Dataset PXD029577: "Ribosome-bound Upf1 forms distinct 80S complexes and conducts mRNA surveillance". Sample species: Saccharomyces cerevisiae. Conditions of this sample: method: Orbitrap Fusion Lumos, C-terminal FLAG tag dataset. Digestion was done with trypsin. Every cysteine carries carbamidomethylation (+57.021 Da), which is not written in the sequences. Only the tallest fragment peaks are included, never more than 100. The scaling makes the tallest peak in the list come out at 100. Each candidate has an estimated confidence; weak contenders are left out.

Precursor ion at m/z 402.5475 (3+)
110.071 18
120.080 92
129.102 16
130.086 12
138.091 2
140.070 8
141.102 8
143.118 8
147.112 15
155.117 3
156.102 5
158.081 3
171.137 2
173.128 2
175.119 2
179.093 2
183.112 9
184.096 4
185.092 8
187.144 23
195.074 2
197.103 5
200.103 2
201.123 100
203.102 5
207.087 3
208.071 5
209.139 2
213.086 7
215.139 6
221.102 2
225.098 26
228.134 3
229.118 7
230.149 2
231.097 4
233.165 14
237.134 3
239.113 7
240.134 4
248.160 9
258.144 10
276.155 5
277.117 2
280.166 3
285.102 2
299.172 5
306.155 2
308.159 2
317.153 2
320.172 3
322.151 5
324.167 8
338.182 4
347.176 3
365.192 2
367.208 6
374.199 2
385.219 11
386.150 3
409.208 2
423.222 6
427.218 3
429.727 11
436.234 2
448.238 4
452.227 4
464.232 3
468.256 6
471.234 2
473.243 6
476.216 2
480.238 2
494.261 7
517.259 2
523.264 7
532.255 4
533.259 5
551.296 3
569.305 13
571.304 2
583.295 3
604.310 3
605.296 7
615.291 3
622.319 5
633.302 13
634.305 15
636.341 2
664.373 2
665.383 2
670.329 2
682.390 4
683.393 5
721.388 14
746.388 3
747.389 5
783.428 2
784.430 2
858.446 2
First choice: FISHVQAFEK (99%)
Modified residues: none
Error: -2.8 ppm
Cleavages seen: 8 of 9
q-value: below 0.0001
Precursor neutral mass: 1204.621 Da
Order taken from the database: F1-I2
Peak assignments: 147.11 [y1], 276.16 [y2], 423.22 [y3], 494.26 [y4], 622.32 [y5], 721.39 [y6], 858.45 [y7], 429.73 [y7 2+], 473.24 [y8 2+], 129.10 [y1-H2O], 130.09 [y1-NH3], 258.14 [y2-H2O], 604.31 [y5-H2O], 605.30 [y5-NH3], 464.23 [y8-H2O 2+], 233.17 [a2], 299.17 [int VQA], 306.16 [int SHV-H2O], 320.17 [int ISH-H2O], 324.17 [int SHV], 338.18 [int ISH], 365.19 [int HVQ], 452.23 [int SHVQ], 476.22 [int QAFE], 110.07 [imm. H], 120.08 [imm. F]